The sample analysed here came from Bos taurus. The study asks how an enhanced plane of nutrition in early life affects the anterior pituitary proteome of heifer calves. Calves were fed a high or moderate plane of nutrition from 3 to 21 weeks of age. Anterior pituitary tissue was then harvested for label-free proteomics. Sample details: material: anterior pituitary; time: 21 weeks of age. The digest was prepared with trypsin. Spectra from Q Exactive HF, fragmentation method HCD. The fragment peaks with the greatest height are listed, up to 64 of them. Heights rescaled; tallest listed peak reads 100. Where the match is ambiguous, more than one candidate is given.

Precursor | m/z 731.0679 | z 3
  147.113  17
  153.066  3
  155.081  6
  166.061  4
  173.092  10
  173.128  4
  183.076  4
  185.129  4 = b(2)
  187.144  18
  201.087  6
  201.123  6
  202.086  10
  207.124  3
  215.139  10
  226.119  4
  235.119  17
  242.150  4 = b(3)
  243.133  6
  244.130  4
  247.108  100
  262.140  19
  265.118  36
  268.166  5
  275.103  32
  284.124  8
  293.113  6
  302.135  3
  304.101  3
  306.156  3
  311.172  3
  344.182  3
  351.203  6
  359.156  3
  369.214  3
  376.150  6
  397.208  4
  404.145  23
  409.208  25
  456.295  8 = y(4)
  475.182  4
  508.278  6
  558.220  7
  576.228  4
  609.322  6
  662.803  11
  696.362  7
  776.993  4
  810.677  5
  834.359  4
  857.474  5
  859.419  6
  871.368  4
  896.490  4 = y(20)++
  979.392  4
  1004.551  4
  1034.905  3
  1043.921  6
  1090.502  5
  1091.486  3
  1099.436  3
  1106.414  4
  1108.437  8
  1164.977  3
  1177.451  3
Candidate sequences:
* LAGASPATVAAAAAAGSGPKDPLAR (confidence 60%)
Precursor neutral mass: 2190.182 Da